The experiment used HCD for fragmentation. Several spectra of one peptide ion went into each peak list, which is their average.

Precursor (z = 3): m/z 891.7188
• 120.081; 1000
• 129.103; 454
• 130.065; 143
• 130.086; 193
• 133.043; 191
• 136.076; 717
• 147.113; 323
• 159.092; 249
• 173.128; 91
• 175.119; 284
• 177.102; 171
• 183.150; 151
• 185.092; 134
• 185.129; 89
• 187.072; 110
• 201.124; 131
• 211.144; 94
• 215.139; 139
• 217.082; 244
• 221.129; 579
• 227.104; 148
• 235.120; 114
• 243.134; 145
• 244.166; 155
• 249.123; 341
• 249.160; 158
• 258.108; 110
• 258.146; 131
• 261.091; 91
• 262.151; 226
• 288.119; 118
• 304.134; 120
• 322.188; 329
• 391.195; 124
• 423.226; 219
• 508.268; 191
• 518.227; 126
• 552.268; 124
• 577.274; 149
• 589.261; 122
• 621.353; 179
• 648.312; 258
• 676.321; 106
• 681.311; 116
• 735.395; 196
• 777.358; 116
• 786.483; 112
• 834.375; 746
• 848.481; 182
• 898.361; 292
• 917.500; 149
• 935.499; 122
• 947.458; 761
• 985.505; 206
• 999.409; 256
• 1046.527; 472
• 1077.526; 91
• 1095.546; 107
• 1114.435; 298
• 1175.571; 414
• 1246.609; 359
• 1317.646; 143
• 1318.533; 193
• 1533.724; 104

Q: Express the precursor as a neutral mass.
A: Mass (neutral) 2672.135 Da, computed as (m/z − 1.00728) × 3.

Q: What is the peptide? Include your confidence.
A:
- ALHWLNLSC[+57.0215]MEGFDTGC[+57.0215]EEFEK: almost certain

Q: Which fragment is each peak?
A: 120.08 imm. F | 129.10 y1-H2O | 322.19 b3 | 147.11 y1 | 1114.44 y9 | 898.36 y7 | 999.41 y8 | 159.09 imm. W | 423.23 y3 | 735.40 b6 | 1318.53 y11 | 130.09 y1-NH3 | 508.27 b4 | 133.04 imm. C(cam) | 848.48 b7 | 621.35 b5 | 917.50 b8-H2O | 258.15 y2-H2O | 552.27 y4 | 681.31 y5 | 1095.55 b9 | 1077.53 b9-H2O | 185.13 b2